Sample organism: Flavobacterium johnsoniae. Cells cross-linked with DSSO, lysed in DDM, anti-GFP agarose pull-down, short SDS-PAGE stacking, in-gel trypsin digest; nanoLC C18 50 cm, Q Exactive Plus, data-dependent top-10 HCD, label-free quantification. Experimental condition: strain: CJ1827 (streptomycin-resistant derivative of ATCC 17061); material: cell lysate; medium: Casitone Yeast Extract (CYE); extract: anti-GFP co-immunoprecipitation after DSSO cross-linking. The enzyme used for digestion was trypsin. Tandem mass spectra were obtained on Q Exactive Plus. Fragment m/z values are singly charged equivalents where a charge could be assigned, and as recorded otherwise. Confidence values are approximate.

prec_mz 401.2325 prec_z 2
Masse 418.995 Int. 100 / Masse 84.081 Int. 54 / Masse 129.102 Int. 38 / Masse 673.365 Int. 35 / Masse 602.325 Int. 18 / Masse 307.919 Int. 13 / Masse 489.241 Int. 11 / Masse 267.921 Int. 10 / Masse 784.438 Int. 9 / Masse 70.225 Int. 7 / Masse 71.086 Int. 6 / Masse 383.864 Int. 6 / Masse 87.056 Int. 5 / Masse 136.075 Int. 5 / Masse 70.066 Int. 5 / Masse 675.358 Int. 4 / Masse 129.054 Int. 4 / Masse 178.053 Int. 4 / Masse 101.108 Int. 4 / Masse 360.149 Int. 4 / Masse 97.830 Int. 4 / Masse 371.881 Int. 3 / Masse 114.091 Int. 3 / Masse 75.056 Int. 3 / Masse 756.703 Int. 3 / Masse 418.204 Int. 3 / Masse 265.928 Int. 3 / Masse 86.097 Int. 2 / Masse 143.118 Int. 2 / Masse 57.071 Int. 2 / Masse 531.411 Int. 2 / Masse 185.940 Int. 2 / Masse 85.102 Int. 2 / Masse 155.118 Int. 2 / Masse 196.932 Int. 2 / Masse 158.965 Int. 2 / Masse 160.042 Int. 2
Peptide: KAIAD(+57.02)AR [0.70] / something unlisted [0.30]
Measured neutral mass: 800.450 Da
Matched peaks: [(84.081, "K-NH3 immonium"), (673.365, "y6"), (602.325, "y5"), (489.241, "y4"), (101.108, "a1"), (418.204, "y3"), (86.097, "L/I immonium")]